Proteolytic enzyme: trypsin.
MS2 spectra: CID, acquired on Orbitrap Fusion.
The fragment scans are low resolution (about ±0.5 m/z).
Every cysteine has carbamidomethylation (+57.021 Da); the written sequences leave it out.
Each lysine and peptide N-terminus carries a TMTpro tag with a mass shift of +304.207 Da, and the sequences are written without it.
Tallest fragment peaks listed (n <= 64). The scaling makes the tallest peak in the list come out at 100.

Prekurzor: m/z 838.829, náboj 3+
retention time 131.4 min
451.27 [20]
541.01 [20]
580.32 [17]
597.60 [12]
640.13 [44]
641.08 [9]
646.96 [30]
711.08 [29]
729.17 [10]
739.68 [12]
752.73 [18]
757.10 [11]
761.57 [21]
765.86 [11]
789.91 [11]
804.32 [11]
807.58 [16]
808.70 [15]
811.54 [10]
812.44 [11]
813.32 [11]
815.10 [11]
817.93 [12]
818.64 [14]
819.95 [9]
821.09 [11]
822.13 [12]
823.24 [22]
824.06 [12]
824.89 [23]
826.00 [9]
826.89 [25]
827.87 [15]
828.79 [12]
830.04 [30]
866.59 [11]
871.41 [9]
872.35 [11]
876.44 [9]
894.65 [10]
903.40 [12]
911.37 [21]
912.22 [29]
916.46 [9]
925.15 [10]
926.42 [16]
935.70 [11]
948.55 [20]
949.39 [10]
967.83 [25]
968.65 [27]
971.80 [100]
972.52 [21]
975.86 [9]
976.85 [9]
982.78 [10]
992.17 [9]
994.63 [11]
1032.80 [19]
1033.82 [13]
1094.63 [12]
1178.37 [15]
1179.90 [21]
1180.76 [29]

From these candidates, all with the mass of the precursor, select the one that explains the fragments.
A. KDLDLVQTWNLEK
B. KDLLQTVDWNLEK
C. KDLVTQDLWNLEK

The peptide is KDLDLVQTWNLEK (A). Count the b and y ions that match: 12 for A, 7 for B and 8 for C.

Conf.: firm
Identified fragments:
m/z 451.27: y1
m/z 541.01: b4²⁺
m/z 580.32: y2
m/z 646.96: b6²⁺
m/z 711.08: b7²⁺
m/z 761.57: b8²⁺
m/z 807.58: y4
m/z 948.55: b3-NH3
m/z 949.39: b3-NH3 isotope
m/z 1032.80: b12²⁺
m/z 1094.63: y6